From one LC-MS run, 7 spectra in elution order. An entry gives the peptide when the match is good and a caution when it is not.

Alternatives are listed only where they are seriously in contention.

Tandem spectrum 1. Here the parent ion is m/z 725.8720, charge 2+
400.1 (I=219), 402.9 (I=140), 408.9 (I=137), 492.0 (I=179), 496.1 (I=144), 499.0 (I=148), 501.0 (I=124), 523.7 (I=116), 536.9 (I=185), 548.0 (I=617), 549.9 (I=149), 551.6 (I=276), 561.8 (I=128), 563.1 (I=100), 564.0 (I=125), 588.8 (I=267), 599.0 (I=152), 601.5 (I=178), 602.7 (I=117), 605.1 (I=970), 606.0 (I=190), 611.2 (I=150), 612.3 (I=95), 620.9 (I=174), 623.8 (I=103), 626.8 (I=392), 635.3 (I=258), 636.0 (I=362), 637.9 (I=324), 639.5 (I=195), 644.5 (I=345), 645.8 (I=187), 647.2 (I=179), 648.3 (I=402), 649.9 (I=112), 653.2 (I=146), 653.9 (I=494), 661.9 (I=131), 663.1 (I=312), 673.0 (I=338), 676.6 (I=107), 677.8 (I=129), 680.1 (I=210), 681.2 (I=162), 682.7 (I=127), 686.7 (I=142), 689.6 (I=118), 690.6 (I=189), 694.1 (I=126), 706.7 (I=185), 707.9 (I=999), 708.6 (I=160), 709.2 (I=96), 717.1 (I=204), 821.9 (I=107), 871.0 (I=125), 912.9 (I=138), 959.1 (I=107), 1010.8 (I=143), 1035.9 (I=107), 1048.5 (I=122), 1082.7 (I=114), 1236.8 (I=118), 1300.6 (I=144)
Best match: no confident match

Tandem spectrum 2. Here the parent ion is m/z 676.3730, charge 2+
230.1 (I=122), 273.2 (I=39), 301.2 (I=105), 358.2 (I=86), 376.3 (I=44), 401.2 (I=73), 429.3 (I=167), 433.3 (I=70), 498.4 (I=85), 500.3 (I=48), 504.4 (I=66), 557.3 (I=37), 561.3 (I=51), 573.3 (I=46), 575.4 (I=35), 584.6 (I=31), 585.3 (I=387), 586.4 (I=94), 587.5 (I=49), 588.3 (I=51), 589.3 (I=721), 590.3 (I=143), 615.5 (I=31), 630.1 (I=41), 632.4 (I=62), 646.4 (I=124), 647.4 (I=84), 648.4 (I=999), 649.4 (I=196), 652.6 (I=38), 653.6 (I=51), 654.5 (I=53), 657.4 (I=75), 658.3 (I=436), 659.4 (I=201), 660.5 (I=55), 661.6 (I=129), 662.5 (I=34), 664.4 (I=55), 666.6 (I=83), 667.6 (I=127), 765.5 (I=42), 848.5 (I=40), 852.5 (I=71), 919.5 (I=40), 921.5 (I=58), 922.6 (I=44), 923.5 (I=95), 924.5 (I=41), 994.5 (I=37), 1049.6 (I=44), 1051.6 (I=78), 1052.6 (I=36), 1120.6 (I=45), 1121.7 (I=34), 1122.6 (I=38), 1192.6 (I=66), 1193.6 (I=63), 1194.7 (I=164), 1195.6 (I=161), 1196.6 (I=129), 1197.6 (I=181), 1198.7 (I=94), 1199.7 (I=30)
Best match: [Acetyl]-M[Oxidation]SRRTSAQK[TMT6plex] (unlikely)
Labelled peaks:
376.3 y1
504.4 y2
575.4 y3
919.5 y6
433.3 b3
589.3 b4
848.5 b7
358.2 y1-H2O
557.3 y3-H2O
561.3 a4
667.6 p-H2O++
590.3 b4 13C

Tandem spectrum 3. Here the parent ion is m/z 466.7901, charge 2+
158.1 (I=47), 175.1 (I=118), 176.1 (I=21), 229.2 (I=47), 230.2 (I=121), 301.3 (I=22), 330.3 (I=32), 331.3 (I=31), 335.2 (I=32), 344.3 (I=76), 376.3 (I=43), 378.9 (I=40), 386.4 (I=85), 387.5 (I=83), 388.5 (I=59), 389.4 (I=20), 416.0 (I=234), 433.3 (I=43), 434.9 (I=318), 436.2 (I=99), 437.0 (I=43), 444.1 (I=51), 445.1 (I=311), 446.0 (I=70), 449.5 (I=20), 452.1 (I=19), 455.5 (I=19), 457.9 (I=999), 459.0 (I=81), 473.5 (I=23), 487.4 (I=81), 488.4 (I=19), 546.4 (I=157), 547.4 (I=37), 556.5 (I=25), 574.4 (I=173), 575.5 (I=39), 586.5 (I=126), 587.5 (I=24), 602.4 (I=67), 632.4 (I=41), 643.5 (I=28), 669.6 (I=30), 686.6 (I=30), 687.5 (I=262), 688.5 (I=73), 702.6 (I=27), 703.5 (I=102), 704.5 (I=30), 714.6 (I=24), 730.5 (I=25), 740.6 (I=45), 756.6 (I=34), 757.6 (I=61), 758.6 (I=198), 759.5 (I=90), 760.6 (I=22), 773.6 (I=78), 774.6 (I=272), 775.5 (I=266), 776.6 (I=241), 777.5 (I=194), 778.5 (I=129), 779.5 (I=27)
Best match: [TMT6plex]-TGVVTAR (likely)
Labelled peaks:
175.1 y1
602.4 y6
487.4 b3
586.5 b4
687.5 b5
758.6 b6
330.3 y3-NH3
669.6 b5-H2O
740.6 b6-H2O
730.5 a6
457.9 p-H2O++
488.4 b3 13C
587.5 b4 13C
688.5 b5 13C
759.5 b6 13C

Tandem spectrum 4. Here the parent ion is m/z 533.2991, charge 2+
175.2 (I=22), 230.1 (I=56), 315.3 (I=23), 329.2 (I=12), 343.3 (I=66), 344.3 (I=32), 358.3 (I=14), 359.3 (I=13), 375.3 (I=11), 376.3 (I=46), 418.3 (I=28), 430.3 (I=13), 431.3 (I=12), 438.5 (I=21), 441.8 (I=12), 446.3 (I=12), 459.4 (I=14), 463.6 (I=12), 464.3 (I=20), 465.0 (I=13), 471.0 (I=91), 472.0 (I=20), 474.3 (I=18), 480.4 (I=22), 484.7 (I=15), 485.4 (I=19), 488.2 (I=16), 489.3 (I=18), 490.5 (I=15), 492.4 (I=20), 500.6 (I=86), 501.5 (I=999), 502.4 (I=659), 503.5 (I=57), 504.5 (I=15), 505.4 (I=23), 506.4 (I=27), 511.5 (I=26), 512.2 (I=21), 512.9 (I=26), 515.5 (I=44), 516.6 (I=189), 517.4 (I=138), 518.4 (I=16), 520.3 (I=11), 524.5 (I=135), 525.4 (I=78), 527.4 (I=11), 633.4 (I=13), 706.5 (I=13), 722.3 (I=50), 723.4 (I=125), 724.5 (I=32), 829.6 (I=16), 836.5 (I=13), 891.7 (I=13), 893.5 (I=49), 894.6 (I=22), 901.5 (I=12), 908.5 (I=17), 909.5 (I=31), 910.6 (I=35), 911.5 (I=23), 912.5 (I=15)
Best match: [TMT6plex]-IQAFSDR (unlikely)
Labelled peaks:
175.2 y1
723.4 y6
343.3 b1
315.3 a1
724.5 y6 13C

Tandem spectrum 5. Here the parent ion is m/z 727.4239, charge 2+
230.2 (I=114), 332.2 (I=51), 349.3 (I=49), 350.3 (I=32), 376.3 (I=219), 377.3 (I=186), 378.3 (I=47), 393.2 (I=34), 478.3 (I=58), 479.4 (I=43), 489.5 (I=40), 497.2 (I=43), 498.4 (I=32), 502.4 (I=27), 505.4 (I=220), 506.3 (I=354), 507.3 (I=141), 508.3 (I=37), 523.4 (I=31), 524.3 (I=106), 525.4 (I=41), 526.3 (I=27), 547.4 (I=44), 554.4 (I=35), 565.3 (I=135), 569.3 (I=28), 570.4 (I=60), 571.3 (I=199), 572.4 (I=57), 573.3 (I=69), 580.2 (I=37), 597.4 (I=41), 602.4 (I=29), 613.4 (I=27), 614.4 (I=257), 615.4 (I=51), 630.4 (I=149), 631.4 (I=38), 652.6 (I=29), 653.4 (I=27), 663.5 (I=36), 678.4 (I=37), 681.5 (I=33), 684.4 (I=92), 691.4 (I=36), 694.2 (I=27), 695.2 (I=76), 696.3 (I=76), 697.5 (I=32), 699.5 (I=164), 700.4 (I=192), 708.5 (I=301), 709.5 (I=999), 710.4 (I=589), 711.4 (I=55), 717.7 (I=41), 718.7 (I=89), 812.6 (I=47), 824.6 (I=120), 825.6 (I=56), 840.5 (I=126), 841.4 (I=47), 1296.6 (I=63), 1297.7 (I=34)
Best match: unassigned

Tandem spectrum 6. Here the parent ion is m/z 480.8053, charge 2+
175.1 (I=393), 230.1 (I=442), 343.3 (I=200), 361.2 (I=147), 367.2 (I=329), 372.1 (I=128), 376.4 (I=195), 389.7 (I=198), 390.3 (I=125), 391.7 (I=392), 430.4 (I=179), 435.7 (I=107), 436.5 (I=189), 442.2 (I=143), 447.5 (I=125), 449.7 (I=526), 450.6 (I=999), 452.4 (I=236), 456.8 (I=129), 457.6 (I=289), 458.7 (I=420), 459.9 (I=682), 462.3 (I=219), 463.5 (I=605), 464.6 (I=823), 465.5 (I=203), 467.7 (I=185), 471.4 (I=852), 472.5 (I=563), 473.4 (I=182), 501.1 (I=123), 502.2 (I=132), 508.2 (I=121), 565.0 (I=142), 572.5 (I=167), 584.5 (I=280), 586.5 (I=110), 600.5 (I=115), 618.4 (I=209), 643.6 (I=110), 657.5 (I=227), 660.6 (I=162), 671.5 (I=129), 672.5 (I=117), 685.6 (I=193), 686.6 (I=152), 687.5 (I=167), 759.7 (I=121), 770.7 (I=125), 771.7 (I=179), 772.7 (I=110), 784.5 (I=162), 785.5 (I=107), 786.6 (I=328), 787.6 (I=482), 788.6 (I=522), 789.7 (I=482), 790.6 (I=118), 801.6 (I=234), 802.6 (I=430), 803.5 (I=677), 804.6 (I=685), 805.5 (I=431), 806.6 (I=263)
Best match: [TMT6plex]-LSVASVR (possible)
Labelled peaks:
175.1 y1
361.2 y3
618.4 y6
343.3 b1
430.4 b2
687.5 b5
786.6 b6

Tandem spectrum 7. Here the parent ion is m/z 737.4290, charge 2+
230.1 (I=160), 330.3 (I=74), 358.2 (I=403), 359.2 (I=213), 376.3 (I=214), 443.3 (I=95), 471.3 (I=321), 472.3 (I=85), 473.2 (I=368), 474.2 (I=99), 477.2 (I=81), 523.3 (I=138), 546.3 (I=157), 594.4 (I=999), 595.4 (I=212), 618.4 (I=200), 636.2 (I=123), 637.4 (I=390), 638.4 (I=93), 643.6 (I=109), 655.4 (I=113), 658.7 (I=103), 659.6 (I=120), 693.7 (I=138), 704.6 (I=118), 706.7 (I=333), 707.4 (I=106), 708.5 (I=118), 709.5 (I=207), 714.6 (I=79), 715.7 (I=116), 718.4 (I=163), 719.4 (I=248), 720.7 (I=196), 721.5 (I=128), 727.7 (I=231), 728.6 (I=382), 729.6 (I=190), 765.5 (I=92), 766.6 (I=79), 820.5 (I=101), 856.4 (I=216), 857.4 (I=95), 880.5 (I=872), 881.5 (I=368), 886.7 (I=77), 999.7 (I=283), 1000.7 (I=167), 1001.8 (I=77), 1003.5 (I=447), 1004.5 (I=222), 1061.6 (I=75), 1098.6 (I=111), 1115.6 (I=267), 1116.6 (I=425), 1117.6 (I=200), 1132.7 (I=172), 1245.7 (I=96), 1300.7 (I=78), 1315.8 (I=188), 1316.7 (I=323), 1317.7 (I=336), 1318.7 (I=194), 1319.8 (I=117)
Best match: not identified

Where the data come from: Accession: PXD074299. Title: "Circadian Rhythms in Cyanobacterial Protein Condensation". The biological source of the sample is Synechococcus elongatus PCC 7942 = FACHB-805. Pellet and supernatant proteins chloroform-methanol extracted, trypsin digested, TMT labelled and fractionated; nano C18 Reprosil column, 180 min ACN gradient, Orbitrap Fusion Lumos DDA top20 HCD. Experimental condition: strain: PCC 7942; time: dusk; extract: insoluble pellet fraction. The digest was prepared with trypsin. Setup: Orbitrap Fusion Lumos, CID. Fragments were measured at unit resolution, so match them within 0.5 m/z.